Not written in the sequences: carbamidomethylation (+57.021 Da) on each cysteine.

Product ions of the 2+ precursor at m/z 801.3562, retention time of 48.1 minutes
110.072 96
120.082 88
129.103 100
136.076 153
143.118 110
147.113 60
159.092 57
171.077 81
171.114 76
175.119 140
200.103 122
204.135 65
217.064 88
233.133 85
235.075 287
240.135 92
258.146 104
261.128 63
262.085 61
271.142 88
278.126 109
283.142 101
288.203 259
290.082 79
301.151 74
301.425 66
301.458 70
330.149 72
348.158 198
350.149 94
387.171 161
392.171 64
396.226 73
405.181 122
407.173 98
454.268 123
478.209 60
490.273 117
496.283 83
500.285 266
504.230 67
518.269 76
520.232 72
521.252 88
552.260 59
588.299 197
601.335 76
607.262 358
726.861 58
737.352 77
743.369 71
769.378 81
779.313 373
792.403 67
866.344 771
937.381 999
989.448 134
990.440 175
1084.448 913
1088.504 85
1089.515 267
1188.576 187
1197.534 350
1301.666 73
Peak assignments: 120.082 -> F immonium; 143.118 -> a2; 171.114 -> b2; 175.119 -> y1; 217.064 -> int SM(ox)-18; 233.133 -> int M(ox)L-28; 235.075 -> int SM(ox); 240.135 -> b3-18; 258.146 -> b3; 261.128 -> int M(ox)L; 330.149 -> int ISM(ox)-18; 348.158 -> int ISM(ox); 387.171 -> b4-18; 392.171 -> y3; 405.181 -> b4; 454.268 -> b5-64; 490.273 -> a5; 518.269 -> b5; 520.232 -> y5; 601.335 -> b6-64; 607.262 -> y6; 779.313 -> y8; 866.344 -> y9; 937.381 -> y10; 1084.448 -> y11; 1197.534 -> y12
Interpretation: GISM(ox)LFASGDSGAGCR
Reliability: confident, 99%
Other candidates: none found
Precursor mass error: +0.3 ppm
Share of listed intensity explained: 60%
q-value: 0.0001
From protein: Tripeptidyl-peptidase 1 (tpp1, F8W2M8)
Location: 345-360
Taxon: Danio rerio
Likely interfering peptide: QATIVVMDQDPDIR (2+, m/z 800.90): 200.103 -> b2; 288.203 -> y2; 301.151 -> b3; 500.285 -> y4; 743.369 -> y6; 1088.504 -> y9

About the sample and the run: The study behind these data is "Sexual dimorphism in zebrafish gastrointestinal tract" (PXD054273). The biological source of the sample is Danio rerio. The sample: material: gastrointestinal tract. The protease here was trypsin. Setup: Q Exactive HF, HCD.